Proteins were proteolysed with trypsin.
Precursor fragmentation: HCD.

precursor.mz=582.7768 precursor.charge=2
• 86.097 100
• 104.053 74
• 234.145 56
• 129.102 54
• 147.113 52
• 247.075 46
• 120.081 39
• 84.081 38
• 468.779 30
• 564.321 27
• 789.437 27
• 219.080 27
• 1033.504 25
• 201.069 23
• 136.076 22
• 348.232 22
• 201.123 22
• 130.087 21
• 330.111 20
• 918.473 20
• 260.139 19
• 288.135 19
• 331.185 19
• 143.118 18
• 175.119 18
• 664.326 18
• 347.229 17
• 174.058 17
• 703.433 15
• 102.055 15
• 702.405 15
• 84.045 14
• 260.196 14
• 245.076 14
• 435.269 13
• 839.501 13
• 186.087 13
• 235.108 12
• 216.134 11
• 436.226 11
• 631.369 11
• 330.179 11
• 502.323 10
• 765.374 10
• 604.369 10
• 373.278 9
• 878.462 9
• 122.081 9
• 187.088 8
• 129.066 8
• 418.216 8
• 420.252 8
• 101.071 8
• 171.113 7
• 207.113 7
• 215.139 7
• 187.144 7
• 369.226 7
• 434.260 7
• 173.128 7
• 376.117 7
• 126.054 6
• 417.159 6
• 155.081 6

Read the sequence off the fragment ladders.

Precursor record: m/z 582.7768 | charge 2+ | neutral mass 1163.539 Da.

y series, reading in from the C-terminus, initial value water plus a proton (19.018):
y1 147.113: +128.095 = K
y2 260.196: +113.083 = L/I
y3 373.278: +113.082 = L/I
y4 502.323: +129.045 = E
y5 631.369: +129.046 = E
y6 702.405: +71.036 = A
y7 789.437: +87.032 = S
y8 918.473: +129.036 = E
y9 1033.504: +115.031 = D
Whole peptide (MH+) minus the last y ion: 131.04 = M

b-ion series, N-terminus onward, starting at 1.007 (a proton):
b2 247.075: +246.068 = a gap (could be D + M, in either order)
b3 376.117: +129.042 = E

The match is the peptide MDESAEELLK. Its calculated mass is 1163.538 Da. The mass differences alone cannot distinguish L from I.

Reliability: 99%
Matched peaks: 84.045: imm E-H2O; 84.081: imm K-NH3; 86.097: imm L/I; 102.055: imm E; 104.053: imm M; 129.102: y1-H2O; 130.087: y1-NH3; 147.113: y1; 219.080: a2; 247.075: b2; 260.196: y2; 373.278: y3; 376.117: b3; 417.159: internal ESAE; 502.323: y4; 631.369: y5; 702.405: y6; 789.437: y7; 918.473: y8; 1033.504: y9